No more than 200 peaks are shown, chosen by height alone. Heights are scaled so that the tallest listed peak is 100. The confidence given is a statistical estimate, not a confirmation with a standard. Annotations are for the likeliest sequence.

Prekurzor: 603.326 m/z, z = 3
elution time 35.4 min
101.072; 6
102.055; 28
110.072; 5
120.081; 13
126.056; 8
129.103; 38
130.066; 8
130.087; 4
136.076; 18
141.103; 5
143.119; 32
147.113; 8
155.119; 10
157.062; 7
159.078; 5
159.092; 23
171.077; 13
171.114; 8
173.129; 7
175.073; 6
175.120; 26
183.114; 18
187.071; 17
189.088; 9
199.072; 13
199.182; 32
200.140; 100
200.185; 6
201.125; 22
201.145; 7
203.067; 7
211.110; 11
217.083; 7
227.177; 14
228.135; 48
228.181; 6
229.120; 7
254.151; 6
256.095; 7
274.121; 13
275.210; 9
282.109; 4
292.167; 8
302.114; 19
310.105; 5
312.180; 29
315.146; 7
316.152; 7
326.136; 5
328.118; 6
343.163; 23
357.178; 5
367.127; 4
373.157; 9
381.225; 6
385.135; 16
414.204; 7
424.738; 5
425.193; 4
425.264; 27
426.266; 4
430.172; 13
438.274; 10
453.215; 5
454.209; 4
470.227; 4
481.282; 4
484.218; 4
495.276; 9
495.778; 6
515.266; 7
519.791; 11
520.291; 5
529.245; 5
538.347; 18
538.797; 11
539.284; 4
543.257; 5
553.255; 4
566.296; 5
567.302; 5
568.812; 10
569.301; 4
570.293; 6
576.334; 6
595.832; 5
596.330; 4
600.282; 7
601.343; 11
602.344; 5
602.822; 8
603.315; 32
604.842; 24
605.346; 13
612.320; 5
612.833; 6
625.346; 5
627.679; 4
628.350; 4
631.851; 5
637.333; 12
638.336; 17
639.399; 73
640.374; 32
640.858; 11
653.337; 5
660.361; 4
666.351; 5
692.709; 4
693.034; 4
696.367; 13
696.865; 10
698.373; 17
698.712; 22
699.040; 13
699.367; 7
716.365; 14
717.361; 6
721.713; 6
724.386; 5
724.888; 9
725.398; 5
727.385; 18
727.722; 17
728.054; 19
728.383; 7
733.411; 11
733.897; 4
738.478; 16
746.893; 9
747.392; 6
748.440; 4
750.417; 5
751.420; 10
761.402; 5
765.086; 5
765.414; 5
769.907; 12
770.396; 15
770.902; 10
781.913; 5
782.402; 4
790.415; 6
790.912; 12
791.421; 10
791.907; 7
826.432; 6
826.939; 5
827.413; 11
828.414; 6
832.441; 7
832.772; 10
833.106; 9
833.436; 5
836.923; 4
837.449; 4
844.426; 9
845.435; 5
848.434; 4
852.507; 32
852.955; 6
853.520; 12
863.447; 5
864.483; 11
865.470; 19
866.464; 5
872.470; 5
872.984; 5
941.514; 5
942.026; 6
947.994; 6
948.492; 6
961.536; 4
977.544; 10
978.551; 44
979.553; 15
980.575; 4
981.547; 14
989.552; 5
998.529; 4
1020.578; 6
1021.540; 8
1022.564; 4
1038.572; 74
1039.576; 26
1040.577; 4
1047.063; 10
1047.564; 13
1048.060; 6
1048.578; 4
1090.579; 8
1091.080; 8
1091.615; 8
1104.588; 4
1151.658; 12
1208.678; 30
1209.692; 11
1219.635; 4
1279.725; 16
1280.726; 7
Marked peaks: y(1) (175.120) | y(2) (312.180) | y(3) (425.264) | y(4) (538.347) | y(5) (639.399) | y(6) (738.478) | y(7) (852.507) | y(8) (981.547) | y(9) (1038.572) | y(9)(2+) (519.791) | y(10) (1151.658) | y(10)(2+) (576.334) | y(11) (1208.678) | y(12) (1279.725) | y(13)(2+) (733.411) | y(14)(2+) (790.912) | b(2) (228.135) | b(3) (343.163) | b(4) (529.245) | b(5) (600.282) | b(7) (770.396) | b(8) (827.413) | y(9)-H2O (1020.578) | y(9)-NH3 (1021.540) | y(11)-H2O(2+) (595.832) | y(12)-NH3(2+) (631.851) | y(13)-H2O(2+) (724.386) | y(13)-NH3(2+) (724.888) | y(14)-H2O(2+) (781.913) | y(14)-NH3(2+) (782.402) | b(2)-NH3 (211.110) | b(3)-NH3 (326.136) | a(2) (200.140) | internal GL-CO (143.119) | internal GE-CO (159.078) | internal GL (171.114) | internal VT-CO (173.129) | internal VT-H2O (183.114) | internal GE (187.071) | internal VT (201.125) | internal LD (229.120) | internal DW-CO (274.121) | internal DW (302.114) | internal WAG (315.146) | internal GLGE (357.178) | internal DWAG (430.172) | imm E (102.055) | imm H (110.072) | imm W (159.092) | a(2)+i (201.145) | y(3)+i (426.266) | y(9)(2+)+i (520.291) | y(11)-H2O(2+)+i (596.330) | b(8)+i (828.414) | y(9)+i (1039.576) | y(9)+2i (1040.577) | y(11)+i (1209.692) | y(12)+i (1280.726)
Assignment: NLDWAGLGENVTLIHR [99%]
Mods: none; Elemental formula: C80H126N24O24; Bonds covered: 14 of 15; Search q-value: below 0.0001; Protein: tRNA (adenine(58)-N(1))-methyltransferase TrmI (DVU_3053, Q726Q3); Neutral mass: 1806.956 Da
Likely also present: IILNLALYDR/2 at m/z 602.36, with b(2) (227.177) | y(3) (453.215) | y(4) (566.296) | y(5) (637.333) | y(6) (750.417) | y(8) (977.544)

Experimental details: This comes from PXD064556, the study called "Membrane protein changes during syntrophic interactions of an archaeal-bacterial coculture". Species in the dataset: Nitratidesulfovibrio vulgaris str. Hildenborough and Methanococcus maripaludis S2. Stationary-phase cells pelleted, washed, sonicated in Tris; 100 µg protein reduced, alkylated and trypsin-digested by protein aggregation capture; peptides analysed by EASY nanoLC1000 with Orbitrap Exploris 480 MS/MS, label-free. Sample conditions: material: whole cells; medium: CCMA medium, anaerobic, 37 °C; time: stationary phase. The peptides result from digestion with trypsin. Fragmentation was carried out by HCD, with Orbitrap Exploris 480 as the instrument.